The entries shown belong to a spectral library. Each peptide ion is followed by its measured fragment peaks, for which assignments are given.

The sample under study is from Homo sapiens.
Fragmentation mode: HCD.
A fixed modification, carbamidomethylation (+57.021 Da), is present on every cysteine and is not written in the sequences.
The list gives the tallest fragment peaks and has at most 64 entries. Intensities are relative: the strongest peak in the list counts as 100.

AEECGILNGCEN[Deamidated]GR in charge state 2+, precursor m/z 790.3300
1250.517 / 25% (y_11), 1090.489 / 48% (y_10), 1072.731 / 6%
1071.497 / 6%, 1033.503 / 8%, 976.474 / 11%
920.390 / 100% (y_8), 912.468 / 6%, 903.365 / 8% (y_8-NH3)
828.009 / 6%, 807.305 / 72% (y_7), 748.823 / 7%
693.259 / 45% (y_6), 660.260 / 8% (b_6), 634.305 / 8%
476.210 / 8% (y_4), 442.170 / 6%, 414.182 / 7%
347.161 / 5% (y_3), 331.141 / 20% (internal CGI), 330.129 / 19% (b_3)
329.092 / 10%, 290.081 / 7% (internal EC), 263.138 / 9%
262.147 / 6%, 262.085 / 5% (internal EC-CO), 249.160 / 4%
235.143 / 10%, 232.140 / 29% (y_2), 228.134 / 5% (internal LN)
218.059 / 6% (internal CG), 201.122 / 6%, 201.087 / 49% (b_2)
191.796 / 4%, 186.076 / 4%, 185.129 / 4%
181.097 / 6%, 179.048 / 4%, 175.119 / 9% (y_1)
173.401 / 5%, 173.092 / 49% (a_2), 171.076 / 7%
168.064 / 6%, 155.081 / 9%, 149.590 / 4%
147.113 / 6%, 147.076 / 10%, 138.055 / 5%
136.075 / 8%, 133.043 / 10% (imm(C(cam))), 129.102 / 9%
129.066 / 5%, 127.050 / 5%, 116.071 / 6%
Probability: 99%

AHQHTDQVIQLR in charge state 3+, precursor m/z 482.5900
972.547 / 13% (y_8), 917.428 / 13% (b_8), 882.359 / 17%
871.504 / 6% (y_7), 818.361 / 18% (b_7), 777.416 / 13%
767.334 / 12%, 756.474 / 26% (y_6), 739.451 / 22% (y_6-NH3)
710.318 / 6%, 690.300 / 12% (b_6), 680.289 / 20%
628.416 / 43% (y_5), 610.830 / 17% (y_10-NH3^2+), 610.331 / 7% (y_10-H2O^2+)
605.273 / 5%, 601.820 / 6%, 565.271 / 29%
551.320 / 12%, 534.233 / 13%, 529.348 / 94% (y_4)
524.248 / 12%, 496.253 / 11%, 474.219 / 7% (b_4)
445.217 / 6%, 437.956 / 31%, 418.204 / 48%
416.261 / 41% (y_3), 409.681 / 31% (b_7^2+), 401.178 / 7%
400.673 / 6% (b_7-H2O^2+), 389.213 / 28%, 374.162 / 6%
352.198 / 6%, 345.652 / 18% (b_6^2+), 337.161 / 6% (b_3)
310.135 / 13%, 303.178 / 100%, 294.952 / 24%
288.204 / 13% (y_2), 288.139 / 11% (b_5^2+), 286.151 / 15%
266.126 / 11% (internal HQ), 249.098 / 12%, 248.113 / 5%
242.150 / 6% (internal IQ), 239.114 / 13% (internal HT), 235.109 / 15%
232.062 / 7%, 223.616 / 6%, 209.104 / 33% (b_2)
201.124 / 6%, 192.077 / 20%, 181.109 / 5% (a_2)
175.119 / 41% (y_1), 173.129 / 16%, 159.113 / 12%
159.077 / 16%, 147.113 / 7%, 136.076 / 18%
129.102 / 19%, 127.051 / 12%, 120.081 / 49%
110.072 / 33% (imm(H))
Probability: 90%

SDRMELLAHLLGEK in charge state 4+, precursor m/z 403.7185
916.466 / 6%, 880.526 / 10% (y_8), 831.440 / 6%
829.426 / 22%, 767.437 / 50% (y_7), 732.332 / 29% (b_6)
696.403 / 53% (y_6), 689.853 / 6%, 645.302 / 22%
621.338 / 10%, 621.248 / 6%, 619.249 / 100% (b_5)
596.829 / 6%, 591.255 / 32% (a_5), 559.344 / 77% (y_5)
553.327 / 6%, 552.818 / 10% (y_10-H2O^2+), 548.357 / 6%
546.304 / 5%, 532.215 / 23% (internal DRME), 530.275 / 7% (internal RMEL)
527.259 / 6% (b_9^2+), 509.612 / 24%, 508.946 / 37% (y_13^3+)
503.277 / 8%, 497.305 / 19% (y_9^2+), 490.207 / 38% (b_4)
483.746 / 22%, 471.275 / 14%, 470.601 / 25% (y_12^3+)
462.210 / 8% (a_4), 446.261 / 59% (y_4), 440.764 / 76% (y_8^2+)
435.269 / 10% (internal LLAH), 417.187 / 7%, 389.195 / 5%
384.224 / 79% (y_7^2+), 359.167 / 100% (b_3), 352.674 / 10%
348.705 / 98% (y_6^2+), 343.667 / 6%, 333.175 / 50% (y_3)
331.171 / 6% (a_3), 322.187 / 34% (internal LAH), 301.122 / 6% (b_5-H2O^2+)
296.130 / 24%, 258.143 / 6% (y_2-H2O), 251.148 / 18% (internal HL)
240.133 / 6%, 227.174 / 20% (internal LL), 223.155 / 7% (internal HL-CO)
215.138 / 7%, 209.103 / 35% (internal AH), 207.608 / 27%
203.065 / 8% (b_2), 199.181 / 31% (internal LL-CO), 181.108 / 5% (internal AH-CO)
180.087 / 22% (b_3^2+), 157.133 / 6%, 157.060 / 11%
147.113 / 40% (y_1), 130.086 / 32% (y_1-NH3), 129.102 / 42% (y_1-H2O)
110.072 / 79% (imm(H))
Probability: 99%